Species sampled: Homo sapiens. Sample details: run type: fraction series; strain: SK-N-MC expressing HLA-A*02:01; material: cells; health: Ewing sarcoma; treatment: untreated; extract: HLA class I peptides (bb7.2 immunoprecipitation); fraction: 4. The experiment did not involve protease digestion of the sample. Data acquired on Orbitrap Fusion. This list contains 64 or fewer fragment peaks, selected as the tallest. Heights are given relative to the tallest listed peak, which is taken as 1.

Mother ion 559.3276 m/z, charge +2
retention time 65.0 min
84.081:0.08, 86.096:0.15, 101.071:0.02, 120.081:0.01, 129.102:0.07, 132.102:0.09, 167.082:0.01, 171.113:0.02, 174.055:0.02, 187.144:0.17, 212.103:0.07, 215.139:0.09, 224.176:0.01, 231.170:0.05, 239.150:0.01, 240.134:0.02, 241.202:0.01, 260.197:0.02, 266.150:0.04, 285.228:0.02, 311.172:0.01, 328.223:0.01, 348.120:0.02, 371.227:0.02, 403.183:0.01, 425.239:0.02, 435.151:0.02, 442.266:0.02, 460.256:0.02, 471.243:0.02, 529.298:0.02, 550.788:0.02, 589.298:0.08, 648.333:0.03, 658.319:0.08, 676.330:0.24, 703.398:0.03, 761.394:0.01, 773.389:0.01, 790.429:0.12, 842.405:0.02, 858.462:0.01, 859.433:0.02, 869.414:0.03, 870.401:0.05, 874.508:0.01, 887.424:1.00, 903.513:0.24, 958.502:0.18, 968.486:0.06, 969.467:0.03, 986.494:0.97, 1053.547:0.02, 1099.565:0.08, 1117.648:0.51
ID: TLLSSEVQKL (prob. 0.99)
Chemical formula: C49H88N12O17
Intensity explained: 31%
Source protein: Cytoplasmic dynein 2 heavy chain 1 (DYNC2H1, Q8NCM8)
Position in protein: 4105-4114
Taxon: Homo sapiens
Observed mass: 1116.641 Da
Peak annotations: y1 at 132.102, y2 at 260.197, y6 at 703.398, y7 at 790.429, y8 at 903.513, b2 at 215.139, b3 at 328.223, b8 at 858.462, y3-NH3 at 371.227, a2 at 187.144, p at 1117.648, immonium K-NH3 at 84.081, immonium L/I at 86.096, immonium Q at 101.071